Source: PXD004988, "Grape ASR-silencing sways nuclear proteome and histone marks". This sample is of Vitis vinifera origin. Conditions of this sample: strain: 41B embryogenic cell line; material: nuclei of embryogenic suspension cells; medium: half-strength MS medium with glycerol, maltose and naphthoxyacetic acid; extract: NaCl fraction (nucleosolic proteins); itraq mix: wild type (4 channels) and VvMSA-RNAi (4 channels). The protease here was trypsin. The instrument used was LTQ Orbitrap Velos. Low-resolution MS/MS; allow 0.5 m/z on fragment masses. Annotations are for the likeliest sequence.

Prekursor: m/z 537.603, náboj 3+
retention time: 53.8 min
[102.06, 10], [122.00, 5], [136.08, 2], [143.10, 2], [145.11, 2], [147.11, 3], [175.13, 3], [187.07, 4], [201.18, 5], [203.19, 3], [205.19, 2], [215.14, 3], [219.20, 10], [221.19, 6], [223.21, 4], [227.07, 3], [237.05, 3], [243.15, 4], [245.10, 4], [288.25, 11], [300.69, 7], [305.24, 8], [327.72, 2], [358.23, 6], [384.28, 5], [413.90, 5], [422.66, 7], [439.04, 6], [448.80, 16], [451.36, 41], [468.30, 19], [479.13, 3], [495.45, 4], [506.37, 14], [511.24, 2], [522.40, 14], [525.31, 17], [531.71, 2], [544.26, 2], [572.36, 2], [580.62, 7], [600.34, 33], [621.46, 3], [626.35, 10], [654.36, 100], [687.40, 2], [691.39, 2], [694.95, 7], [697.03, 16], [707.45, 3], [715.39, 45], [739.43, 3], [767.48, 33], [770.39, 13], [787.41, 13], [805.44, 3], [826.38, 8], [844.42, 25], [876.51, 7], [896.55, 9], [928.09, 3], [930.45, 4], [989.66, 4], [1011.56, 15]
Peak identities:
- 654.36: b3
- 715.39: y3
- 451.36: y1
- 767.48: b4
- 600.34: y2
- 844.42: y4
- 468.30: b1
- 525.31: b2
- 448.80: b5²⁺
- 1011.56: b6
- 506.37: b6²⁺
- 626.35: a3
- 896.55: b5
- 826.38: y4-H2O
- 422.66: y4²⁺
- 300.69: y2²⁺
- 358.23: y3²⁺
- 384.28: b4²⁺
- 136.08: imm. Y
Suggested sequence: (+304.21)-YGEIEDC(+45.99)K(+304.21) (prob. 99%)
Modified residues: an iTRAQ 8-plex tag on the N-terminus, methylthio (MMTS) blocking on C7 and an iTRAQ 8-plex tag on K8; Elemental formula: C55[13C]14H111N15[15N]2O22S2; Calculated monoisotopic mass: 1609.7941 Da; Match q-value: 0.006